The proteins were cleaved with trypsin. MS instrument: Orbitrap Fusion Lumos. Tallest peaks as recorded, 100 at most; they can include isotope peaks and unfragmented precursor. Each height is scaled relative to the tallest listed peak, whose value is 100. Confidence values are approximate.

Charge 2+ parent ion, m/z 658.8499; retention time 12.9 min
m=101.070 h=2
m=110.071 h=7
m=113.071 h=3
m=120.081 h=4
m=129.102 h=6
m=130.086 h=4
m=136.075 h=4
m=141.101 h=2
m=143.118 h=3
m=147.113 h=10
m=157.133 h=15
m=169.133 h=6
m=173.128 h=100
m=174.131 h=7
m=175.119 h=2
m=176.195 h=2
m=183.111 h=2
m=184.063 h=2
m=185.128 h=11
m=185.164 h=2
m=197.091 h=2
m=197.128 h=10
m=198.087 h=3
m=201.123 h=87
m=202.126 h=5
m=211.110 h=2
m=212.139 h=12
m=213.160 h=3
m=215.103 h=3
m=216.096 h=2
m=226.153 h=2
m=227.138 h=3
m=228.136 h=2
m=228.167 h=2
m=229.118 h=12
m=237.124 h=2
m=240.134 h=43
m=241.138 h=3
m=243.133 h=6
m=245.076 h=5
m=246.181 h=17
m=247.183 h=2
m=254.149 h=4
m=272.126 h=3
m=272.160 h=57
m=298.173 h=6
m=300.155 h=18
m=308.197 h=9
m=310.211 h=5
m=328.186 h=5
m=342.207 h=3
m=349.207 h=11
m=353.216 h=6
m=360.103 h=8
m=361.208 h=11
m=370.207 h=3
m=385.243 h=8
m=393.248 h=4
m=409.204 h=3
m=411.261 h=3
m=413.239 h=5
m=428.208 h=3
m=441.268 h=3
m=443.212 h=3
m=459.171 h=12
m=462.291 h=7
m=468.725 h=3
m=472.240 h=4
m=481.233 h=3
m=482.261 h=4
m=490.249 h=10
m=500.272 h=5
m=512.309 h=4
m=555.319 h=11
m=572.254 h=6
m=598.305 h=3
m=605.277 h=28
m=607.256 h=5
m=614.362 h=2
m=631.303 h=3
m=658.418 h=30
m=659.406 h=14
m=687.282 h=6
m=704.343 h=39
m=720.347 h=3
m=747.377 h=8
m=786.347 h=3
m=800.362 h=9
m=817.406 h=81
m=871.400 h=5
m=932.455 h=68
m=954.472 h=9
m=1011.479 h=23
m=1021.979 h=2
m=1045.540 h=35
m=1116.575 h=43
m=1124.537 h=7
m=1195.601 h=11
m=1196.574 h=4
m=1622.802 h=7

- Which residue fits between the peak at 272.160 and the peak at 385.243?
  A gap of 113.083 fits leucine or isoleucine (L/I), residue mass 113.084.

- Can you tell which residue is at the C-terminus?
  Lysine, written K.

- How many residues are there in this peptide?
  It contains 12 residues.

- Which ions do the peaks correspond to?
  147.113: y1; 246.181: y2; 361.208: y3; 490.249: y4; 605.277: y5; 704.343: y6; 932.455: y8; 1045.540: y9; 1116.575: y10; 201.123: b2; 272.160: b3; 385.243: b4; 500.272: b5; 129.102: y1-H2O; 130.086: y1-NH3; 472.240: y4-H2O; 183.111: b2-H2O; 254.149: b3-H2O; 482.261: b5-H2O; 173.128: a2; 157.133: LA-CO internal; 185.128: LA internal; 185.164: IV-CO internal; 213.160: IV internal; 215.103: VD internal; 229.118: LD internal; 245.076: DE internal; 300.155: ALD internal; 328.186: DIV internal; 360.103: DED internal; 413.239: LALD internal; 441.268: LDIV internal; 443.212: DIVD internal; 459.171: VDED internal; 174.131: a2 13C; 202.126: b2 13C; 247.183: y2 13C

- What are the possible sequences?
  SLALDIVDEDVK [high]

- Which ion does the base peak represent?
  What appears at m/z 173.128 is a2, namely the first 2 residues (SL), charge 1+, minus CO.

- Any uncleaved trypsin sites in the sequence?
  Zero.

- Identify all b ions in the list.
  b2, b3, b4 and b5.

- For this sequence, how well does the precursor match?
  Using the theoretical m/z of 658.8508, one obtains an error of -1.4 ppm.